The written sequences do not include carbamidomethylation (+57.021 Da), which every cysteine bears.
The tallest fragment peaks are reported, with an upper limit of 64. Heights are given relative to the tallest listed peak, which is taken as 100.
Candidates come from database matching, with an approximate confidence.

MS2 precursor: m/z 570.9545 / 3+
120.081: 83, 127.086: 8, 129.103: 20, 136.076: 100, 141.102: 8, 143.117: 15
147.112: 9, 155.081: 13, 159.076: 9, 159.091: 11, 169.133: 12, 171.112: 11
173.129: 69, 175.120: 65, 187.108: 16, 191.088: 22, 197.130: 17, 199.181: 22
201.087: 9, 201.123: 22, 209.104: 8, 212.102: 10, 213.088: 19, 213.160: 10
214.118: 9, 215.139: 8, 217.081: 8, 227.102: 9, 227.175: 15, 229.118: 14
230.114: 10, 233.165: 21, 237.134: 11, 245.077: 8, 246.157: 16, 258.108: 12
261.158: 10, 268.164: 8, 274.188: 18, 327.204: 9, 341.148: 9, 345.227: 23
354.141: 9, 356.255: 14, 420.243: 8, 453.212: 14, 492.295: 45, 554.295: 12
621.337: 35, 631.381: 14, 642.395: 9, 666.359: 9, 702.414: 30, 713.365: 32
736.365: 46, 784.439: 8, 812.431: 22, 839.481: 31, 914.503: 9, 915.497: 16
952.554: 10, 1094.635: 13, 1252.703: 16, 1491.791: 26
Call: FIVHTDVYDEFAVR [confident]
Modifications: none
Mass error: +0.2 ppm
Matched intensity: 48%
Backbone bonds with an ion: 9 of 13
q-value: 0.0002
Protein's organism: Streptomyces rimosus
Measured neutral mass: 1709.842 Da
Stretches of unproven order: F1-I2, V3-D6
Annotated peaks: y1 175.120; y2 274.188; y3 345.227; y4 492.295; y5 621.337; y6 736.365; b2 261.158; b6 713.365; b7 812.431; a2 233.165; a7 784.439; internal AV-CO 143.117; internal AV 171.112; internal IV 213.160; internal TD 217.081; internal VH 237.134; internal DE 245.077; internal HTD 354.141; internal VHTD 453.212; immonium F 120.081; immonium Y 136.076

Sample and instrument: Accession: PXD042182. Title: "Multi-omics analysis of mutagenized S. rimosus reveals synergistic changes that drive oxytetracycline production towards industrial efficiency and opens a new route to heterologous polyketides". Source organism: Streptomyces rimosus subsp. rimosus. Recorded for this sample: material: cells. Proteolytic enzyme: trypsin. MS used: Q Exactive HF. Where isotope peaks gave a fragment's charge, it was converted to its singly charged m/z.